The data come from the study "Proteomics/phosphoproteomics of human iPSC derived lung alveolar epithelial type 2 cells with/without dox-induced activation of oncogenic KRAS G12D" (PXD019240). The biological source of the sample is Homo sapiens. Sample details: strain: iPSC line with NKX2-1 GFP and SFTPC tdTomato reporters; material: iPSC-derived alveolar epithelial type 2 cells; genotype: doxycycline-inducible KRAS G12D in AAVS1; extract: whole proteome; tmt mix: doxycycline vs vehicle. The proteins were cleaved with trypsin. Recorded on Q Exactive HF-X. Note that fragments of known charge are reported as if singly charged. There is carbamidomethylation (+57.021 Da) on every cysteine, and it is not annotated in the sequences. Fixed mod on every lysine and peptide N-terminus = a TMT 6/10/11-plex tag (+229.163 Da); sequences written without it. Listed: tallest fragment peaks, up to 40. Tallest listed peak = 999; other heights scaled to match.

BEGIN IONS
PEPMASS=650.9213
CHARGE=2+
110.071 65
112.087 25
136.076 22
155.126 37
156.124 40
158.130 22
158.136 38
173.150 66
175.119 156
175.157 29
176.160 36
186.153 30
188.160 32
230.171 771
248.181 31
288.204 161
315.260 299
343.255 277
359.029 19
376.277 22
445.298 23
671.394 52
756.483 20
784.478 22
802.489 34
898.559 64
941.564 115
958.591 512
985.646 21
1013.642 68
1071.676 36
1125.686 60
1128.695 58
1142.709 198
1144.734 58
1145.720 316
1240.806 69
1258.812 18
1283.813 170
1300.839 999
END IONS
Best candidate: IPSKELR
P(correct): 70%
What each peak is:
  1300.839 prec
  230.171 cleaved tag
  958.591 y6
  315.260 a1
  343.255 b1
  288.204 y2
  175.119 y1
  941.564 y6-NH3
  1013.642 b5
  671.394 internal-PSKE
  112.087 immonium R-NH3
  784.478 internal-PSKEL
  985.646 a5